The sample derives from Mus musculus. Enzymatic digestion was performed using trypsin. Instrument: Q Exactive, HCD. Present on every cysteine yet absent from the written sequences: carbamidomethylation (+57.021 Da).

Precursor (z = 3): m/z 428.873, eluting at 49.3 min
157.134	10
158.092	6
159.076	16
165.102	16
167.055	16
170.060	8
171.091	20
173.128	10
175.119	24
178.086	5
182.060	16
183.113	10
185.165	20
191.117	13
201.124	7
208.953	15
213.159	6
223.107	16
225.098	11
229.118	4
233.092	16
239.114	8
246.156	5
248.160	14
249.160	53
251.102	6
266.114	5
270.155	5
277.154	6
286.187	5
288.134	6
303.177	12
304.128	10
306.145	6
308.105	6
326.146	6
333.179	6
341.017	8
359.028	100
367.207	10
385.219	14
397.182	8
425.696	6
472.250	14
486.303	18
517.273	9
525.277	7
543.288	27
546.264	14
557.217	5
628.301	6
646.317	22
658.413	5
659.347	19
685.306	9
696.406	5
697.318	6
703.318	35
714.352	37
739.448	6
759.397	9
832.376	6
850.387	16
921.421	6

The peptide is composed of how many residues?
Length: 11 residues.

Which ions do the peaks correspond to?
y2 at 248.160, a2 at 249.160, b2 at 277.154, int(SAF-H2O) at 288.134, int(SAF) at 306.145, int(SHT) at 326.146, y3-H2O at 367.207, y3 at 385.219, int(ASHT) at 397.182, y7++ at 425.696, y4 at 472.250, y5-H2O at 525.277, y5 at 543.288, y6-H2O at 685.306, y6 at 703.318, y7-H2O at 832.376, y7 at 850.387, y8 at 921.421

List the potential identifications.
LYSAFCASHTK (0.99)